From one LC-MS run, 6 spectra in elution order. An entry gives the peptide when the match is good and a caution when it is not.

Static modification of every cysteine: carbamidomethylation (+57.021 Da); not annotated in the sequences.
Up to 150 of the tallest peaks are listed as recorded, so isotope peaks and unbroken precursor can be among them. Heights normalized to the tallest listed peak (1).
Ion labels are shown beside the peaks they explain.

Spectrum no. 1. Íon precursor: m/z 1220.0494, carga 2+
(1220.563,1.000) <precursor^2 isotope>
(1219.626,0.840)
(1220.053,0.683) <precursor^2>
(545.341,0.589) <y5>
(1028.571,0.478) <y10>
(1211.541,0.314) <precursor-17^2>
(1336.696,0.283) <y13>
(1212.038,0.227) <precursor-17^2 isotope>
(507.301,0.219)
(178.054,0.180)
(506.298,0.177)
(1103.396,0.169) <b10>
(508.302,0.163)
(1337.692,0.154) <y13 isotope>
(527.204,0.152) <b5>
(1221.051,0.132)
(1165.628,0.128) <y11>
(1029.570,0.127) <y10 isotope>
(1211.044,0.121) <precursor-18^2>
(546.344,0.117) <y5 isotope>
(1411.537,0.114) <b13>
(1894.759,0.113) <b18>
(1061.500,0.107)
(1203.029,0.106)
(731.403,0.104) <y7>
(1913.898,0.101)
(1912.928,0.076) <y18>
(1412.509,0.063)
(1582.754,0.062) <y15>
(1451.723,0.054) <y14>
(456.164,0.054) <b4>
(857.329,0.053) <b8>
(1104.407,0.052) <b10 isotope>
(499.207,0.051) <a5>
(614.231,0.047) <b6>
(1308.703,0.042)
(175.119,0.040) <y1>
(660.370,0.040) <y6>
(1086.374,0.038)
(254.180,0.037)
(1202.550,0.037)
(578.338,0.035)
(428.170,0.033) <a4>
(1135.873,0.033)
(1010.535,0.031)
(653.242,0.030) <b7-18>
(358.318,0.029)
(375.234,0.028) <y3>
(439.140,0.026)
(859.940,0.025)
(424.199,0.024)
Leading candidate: CGTHASGWMDGNHPTVADGIVTR
Chance of being right: 75%
Could also be: none found

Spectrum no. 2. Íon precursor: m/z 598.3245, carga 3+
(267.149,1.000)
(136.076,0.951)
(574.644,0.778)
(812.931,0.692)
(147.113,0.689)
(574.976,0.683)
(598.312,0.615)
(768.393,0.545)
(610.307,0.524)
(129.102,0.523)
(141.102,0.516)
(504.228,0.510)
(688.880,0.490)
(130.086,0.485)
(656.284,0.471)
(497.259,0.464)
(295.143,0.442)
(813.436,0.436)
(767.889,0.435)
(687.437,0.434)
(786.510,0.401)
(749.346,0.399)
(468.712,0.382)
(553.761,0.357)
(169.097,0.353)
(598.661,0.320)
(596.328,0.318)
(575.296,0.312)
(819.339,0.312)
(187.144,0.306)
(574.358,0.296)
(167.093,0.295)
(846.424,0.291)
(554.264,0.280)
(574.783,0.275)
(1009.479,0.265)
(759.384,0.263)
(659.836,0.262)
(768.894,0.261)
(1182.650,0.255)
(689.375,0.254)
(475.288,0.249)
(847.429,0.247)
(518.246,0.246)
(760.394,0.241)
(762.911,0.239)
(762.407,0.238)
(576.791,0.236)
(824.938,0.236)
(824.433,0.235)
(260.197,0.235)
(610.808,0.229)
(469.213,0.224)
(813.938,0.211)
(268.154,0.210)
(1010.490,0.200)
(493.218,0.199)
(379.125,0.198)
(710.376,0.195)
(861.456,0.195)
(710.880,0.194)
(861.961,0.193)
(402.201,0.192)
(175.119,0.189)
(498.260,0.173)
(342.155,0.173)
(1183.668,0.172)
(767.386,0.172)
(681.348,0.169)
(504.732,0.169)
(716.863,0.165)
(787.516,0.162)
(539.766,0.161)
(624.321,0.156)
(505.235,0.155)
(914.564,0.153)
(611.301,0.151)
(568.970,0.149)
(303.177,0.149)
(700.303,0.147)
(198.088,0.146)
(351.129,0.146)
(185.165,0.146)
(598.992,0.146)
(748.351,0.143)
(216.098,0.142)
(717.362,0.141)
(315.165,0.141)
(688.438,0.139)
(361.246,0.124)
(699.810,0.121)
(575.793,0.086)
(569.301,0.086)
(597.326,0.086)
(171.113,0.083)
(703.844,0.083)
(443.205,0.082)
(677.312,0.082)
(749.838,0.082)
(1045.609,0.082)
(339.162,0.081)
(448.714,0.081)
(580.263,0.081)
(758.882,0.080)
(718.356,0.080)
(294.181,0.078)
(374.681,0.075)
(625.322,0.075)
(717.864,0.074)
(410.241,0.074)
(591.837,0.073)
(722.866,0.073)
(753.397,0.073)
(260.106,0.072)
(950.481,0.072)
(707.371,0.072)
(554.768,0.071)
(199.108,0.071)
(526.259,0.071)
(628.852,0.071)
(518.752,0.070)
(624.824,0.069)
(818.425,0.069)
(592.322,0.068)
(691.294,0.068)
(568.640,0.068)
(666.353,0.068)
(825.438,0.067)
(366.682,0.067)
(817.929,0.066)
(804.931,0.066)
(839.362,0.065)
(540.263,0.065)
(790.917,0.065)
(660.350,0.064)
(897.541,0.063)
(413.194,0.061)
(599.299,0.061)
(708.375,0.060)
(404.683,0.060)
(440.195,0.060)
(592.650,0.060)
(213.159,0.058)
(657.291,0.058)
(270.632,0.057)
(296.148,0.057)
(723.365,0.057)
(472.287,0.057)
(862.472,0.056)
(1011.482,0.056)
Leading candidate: unidentified

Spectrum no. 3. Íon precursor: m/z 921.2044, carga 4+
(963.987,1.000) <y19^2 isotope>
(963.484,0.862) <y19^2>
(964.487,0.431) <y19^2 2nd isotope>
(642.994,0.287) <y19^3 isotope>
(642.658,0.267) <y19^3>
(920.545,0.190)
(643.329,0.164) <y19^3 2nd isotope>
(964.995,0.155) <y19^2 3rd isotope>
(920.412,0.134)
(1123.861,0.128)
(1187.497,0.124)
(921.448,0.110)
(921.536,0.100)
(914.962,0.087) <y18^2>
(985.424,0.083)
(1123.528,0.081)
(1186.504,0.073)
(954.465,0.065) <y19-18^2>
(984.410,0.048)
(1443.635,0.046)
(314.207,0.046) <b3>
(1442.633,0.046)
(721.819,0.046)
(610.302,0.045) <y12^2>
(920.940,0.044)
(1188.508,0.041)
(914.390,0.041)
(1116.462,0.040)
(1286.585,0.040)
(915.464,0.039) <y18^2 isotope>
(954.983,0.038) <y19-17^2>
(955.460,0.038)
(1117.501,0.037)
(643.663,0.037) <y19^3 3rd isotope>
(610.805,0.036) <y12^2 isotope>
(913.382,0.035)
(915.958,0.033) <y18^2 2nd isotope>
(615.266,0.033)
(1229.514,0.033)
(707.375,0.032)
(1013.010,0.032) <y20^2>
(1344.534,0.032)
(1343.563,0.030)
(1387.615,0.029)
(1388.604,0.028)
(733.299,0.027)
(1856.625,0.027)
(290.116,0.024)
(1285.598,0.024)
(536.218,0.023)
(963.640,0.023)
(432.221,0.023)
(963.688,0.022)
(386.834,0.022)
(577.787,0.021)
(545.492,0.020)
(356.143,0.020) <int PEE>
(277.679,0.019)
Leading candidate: TIVPEEKESVEDGENVPPLNLGDDRPATSGTATSR picked at isotope +1
Chance of being right: 50%
Could also be: TIVPEEKESVEDGEN[+0.9840]VPPLNLGDDRPATSGTATSR [10%]
The 1 Da shift has two readings: isotope or deamidation.

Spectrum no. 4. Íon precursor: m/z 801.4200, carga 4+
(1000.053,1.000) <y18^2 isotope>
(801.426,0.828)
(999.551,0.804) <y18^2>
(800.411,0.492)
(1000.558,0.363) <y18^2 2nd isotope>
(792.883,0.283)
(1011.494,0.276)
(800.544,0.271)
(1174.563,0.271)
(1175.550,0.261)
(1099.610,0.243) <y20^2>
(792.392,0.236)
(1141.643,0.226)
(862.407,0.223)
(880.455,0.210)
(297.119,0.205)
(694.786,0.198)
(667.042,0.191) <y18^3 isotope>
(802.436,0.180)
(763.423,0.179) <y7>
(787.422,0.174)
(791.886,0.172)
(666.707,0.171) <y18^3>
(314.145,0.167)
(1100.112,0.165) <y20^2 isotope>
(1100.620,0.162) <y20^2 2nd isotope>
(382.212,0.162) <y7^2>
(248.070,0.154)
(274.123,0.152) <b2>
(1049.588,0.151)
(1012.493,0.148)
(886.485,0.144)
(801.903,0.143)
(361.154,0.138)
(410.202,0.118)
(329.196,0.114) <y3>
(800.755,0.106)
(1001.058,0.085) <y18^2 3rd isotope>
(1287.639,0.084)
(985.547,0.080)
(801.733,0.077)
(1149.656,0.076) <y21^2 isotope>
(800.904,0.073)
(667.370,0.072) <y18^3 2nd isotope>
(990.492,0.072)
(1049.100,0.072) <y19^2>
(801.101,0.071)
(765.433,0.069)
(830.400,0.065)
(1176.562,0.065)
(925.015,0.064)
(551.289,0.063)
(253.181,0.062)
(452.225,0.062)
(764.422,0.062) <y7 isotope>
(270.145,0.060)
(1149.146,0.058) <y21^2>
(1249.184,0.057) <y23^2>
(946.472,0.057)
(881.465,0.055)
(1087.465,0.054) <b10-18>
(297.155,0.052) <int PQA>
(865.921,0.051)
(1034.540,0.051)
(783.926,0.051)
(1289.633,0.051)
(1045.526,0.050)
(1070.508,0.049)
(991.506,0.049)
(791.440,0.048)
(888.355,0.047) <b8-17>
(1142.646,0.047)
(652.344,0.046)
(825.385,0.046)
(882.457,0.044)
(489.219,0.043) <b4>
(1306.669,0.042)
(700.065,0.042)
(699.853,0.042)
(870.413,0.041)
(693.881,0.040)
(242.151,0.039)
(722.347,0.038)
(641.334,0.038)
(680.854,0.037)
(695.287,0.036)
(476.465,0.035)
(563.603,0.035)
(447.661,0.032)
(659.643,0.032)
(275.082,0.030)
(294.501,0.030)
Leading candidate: ICNTTDAEVTVPIQRPQAPFSLPSHIPGR picked at isotope +1
Chance of being right: 90%
Could also be: none found
Modifications: only the fixed ones | Calculated mass: 3200.6401 Da | Backbone bonds with an ion: 9 of 28 | Residues the ladder does not order: I1-C2, N3-T4, T5-D6, A7-E8, P12-L22, P23-I26, P27-R29

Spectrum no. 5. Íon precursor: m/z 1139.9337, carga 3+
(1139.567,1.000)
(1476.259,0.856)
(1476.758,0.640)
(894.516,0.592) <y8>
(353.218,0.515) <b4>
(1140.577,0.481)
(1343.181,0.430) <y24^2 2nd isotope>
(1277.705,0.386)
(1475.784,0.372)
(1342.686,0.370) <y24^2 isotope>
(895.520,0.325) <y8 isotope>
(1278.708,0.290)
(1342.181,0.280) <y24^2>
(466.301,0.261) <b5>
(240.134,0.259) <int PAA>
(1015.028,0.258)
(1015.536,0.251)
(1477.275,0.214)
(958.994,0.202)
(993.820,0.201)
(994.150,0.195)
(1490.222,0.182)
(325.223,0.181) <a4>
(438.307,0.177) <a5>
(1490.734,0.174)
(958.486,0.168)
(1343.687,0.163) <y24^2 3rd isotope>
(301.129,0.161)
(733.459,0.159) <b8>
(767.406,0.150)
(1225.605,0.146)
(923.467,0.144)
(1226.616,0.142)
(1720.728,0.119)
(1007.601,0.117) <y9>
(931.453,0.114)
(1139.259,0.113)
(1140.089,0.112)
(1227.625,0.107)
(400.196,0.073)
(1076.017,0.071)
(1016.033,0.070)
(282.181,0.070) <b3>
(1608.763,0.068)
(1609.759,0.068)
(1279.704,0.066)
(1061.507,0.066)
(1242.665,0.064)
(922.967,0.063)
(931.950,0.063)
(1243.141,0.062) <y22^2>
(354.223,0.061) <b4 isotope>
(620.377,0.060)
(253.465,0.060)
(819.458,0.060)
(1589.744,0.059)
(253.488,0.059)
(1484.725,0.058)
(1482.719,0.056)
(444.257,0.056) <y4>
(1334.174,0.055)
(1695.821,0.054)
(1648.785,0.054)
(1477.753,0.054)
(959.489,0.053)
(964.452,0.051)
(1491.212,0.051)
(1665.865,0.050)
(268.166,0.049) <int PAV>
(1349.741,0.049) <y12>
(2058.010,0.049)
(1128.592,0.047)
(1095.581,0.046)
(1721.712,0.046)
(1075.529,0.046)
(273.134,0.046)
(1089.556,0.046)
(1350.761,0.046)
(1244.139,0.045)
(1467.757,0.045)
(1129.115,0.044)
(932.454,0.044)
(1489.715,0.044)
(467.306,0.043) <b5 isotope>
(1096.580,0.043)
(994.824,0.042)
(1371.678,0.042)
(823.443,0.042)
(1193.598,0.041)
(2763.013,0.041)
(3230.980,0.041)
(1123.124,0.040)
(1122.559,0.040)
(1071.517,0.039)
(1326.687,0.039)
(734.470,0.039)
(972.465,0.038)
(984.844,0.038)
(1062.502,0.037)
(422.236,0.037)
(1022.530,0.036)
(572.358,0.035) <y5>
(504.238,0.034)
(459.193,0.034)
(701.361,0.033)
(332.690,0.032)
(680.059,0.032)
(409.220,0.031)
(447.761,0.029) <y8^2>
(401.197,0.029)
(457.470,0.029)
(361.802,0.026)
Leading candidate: LPAALPAVPTEENADLYTTVNEVLPPQKPTAR picked at isotope +2
Chance of being right: 80%
Could also be: LPAALPAVPTEEN[+0.9840]ADLYTTVNEVLPPQKPTAR picked at isotope +1 [5%]
The 1 Da shift has two readings: isotope or deamidation.

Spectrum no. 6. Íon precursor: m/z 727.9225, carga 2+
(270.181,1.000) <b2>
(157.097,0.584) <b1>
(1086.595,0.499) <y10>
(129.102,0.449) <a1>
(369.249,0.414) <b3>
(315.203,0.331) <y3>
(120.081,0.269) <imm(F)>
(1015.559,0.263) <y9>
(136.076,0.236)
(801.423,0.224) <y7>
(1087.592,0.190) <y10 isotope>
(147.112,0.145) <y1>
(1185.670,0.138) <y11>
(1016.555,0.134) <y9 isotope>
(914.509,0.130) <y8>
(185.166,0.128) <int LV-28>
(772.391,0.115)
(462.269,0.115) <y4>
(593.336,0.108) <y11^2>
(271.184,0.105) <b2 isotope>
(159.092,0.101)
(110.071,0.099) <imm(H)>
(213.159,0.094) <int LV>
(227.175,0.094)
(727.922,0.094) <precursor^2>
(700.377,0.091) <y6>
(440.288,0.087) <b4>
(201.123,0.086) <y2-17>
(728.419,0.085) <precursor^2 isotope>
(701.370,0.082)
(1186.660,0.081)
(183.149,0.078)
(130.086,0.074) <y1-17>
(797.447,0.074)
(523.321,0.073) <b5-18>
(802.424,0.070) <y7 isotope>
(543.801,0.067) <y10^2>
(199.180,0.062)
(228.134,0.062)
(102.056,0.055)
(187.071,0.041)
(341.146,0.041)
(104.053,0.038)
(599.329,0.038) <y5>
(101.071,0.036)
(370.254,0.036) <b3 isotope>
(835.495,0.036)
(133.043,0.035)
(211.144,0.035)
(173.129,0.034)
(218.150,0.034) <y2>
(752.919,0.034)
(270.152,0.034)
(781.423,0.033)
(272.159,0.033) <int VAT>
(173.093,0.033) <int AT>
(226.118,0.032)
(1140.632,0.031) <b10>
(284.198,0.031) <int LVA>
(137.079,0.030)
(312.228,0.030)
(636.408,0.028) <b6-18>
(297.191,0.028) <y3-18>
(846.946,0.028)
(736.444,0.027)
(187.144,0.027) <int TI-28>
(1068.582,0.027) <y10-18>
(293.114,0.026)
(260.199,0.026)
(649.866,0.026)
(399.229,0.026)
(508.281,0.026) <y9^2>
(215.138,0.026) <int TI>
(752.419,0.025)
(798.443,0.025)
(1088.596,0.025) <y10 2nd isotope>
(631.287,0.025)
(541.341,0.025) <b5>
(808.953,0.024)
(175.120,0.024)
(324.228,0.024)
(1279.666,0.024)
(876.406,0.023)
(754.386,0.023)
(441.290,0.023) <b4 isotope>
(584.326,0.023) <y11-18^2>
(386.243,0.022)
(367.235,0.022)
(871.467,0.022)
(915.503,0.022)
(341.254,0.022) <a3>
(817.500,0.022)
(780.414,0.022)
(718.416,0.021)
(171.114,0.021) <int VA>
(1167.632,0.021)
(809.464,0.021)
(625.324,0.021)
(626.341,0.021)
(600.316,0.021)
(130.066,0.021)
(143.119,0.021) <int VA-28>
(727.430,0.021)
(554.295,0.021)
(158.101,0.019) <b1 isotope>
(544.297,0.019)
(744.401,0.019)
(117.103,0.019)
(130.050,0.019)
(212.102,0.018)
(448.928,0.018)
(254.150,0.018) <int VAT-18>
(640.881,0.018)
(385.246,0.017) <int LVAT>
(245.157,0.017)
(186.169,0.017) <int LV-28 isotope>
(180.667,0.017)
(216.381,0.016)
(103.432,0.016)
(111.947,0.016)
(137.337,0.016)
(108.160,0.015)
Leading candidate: [+43.0058]-ILVATITTHFPAK
Chance of being right: 90%
Could also be: none found
Modifications: carbamylation on the N-terminus | Calculated mass: 1453.8293 Da | Backbone bonds with an ion: 12 of 12 | Residues the ladder does not order: none

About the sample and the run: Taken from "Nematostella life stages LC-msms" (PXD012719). organism=Nematostella vectensis. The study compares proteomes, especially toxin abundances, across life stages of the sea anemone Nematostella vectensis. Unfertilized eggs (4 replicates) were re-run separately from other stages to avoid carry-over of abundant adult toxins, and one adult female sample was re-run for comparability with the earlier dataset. Proteins were proteolysed with trypsin. Spectra from Q Exactive, fragmentation method HCD.